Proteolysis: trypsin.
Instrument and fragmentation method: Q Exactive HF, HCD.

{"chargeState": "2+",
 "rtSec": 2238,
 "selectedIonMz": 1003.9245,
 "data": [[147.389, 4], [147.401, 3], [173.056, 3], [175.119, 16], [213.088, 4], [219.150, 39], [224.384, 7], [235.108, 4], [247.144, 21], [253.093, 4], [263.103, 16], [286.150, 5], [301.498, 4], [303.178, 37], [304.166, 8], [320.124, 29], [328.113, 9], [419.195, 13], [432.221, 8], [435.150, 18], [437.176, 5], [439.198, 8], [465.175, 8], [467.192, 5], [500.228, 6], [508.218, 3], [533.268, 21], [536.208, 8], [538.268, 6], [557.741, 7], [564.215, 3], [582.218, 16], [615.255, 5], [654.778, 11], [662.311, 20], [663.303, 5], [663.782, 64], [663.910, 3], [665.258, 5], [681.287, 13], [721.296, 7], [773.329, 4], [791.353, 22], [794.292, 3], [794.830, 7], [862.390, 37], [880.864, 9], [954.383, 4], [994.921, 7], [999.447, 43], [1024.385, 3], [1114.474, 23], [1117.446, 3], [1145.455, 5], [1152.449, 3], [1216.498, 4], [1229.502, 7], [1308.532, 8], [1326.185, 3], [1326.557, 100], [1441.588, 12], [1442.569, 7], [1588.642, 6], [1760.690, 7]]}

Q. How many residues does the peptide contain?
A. Residues: 17.

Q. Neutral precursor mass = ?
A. Mass (neutral) 2005.834 Da, computed as (m/z − 1.00728) × 2.

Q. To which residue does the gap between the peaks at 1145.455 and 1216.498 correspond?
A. gap=71.043; residue=alanine (A); residue mass=71.037

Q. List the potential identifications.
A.
- VFGDFDPDDHAEETEQR (secure, 99%)

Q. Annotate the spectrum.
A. y1 = 175.119 | y2 = 303.178 | y3 = 432.221 | y4 = 533.268 | y5 = 662.311 | y6 = 791.353 | y7 = 862.390 | y8 = 999.447 | y8(2+) = 500.228 | y9 = 1114.474 | y9(2+) = 557.741 | y10 = 1229.502 | y10(2+) = 615.255 | y11 = 1326.557 | y11(2+) = 663.782 | y12 = 1441.588 | y12(2+) = 721.296 | y13 = 1588.642 | y13(2+) = 794.830 | y15 = 1760.690 | y16(2+) = 954.383 | b2 = 247.144 | b3 = 304.166 | b4 = 419.195 | b6 = 681.287 | b10 = 1145.455 | b11 = 1216.498 | y11-H2O(2+) = 654.778 | a2 = 219.150 | parent-H2O(2+) = 994.921 | int(GD) = 173.056 | int(DP) = 213.088 | int(DF-CO) = 235.108 | int(DH) = 253.093 | int(DF) = 263.103 | int(FGD) = 320.124 | int(DPD) = 328.113 | int(GDFD) = 435.150 | int(PDDH) = 465.175 | int(FGDF) = 467.192 | int(PDDHA) = 536.208

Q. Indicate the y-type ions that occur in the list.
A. y1, y2, y3, y4, y5, y6, y7, y8, y9, y10, y11, y12, y13, y15 and y16.

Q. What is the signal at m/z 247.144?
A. m/z 247.144 is labelled b2, which refers to the first 2 residues (VF), charge 1+.

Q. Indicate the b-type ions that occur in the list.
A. b2, b3, b4, b6, b10 and b11.